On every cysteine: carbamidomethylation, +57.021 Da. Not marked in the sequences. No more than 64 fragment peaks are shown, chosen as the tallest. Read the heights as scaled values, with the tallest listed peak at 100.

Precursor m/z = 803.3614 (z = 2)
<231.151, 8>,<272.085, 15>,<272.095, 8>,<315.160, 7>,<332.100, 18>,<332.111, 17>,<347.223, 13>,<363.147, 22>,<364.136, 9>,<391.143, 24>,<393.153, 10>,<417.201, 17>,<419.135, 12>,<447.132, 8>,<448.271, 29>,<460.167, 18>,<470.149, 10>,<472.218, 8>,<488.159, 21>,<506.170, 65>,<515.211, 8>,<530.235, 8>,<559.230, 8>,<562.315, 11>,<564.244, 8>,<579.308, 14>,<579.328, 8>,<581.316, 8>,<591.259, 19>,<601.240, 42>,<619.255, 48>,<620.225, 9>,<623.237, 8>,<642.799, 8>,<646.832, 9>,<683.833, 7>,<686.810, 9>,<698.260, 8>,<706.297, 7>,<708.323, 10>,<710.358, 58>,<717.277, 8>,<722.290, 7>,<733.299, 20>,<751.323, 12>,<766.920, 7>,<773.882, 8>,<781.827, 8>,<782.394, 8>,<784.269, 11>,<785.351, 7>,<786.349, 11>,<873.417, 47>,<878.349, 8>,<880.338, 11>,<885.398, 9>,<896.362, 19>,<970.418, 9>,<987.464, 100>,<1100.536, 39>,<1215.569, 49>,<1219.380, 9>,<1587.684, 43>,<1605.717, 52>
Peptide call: SSDTDINYMMTVTK
Chance of being right: 99%
PTMs: none
Elemental formula: C66H108N16O26S2
Precursor error: +1.3 ppm
Intensity explained: 59%
Source protein: Ubiquinone biosynthesis O-methyltransferase (ubiG, B8H209)
Organism: Caulobacter vibrioides
Order not shown by the fragments: S1-T4, V12-K14
Fragment annotation: 347.223 is y_3; 448.271 is y_4; 579.308 is y_5; 710.358 is y_6; 873.417 is y_7; 987.464 is y_8; 1100.536 is y_9; 1215.569 is y_10; 391.143 is b_4; 506.170 is b_5; 619.255 is b_6; 733.299 is b_7; 896.362 is b_8; 970.418 is y_8-NH3; 751.323 is y_13-NH3^2; 272.085 is b_3-H2O; 488.159 is b_5-H2O; 601.240 is b_6-H2O; 878.349 is b_8-H2O; 363.147 is a_4; 591.259 is a_6; 364.136 is internal MMT

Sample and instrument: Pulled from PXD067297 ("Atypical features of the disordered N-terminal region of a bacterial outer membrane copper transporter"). Derived from Caulobacter vibrioides NA1000. Sample details: strain: NA1000; medium: PYE. Digest: trypsin. Acquired on timsTOF Pro.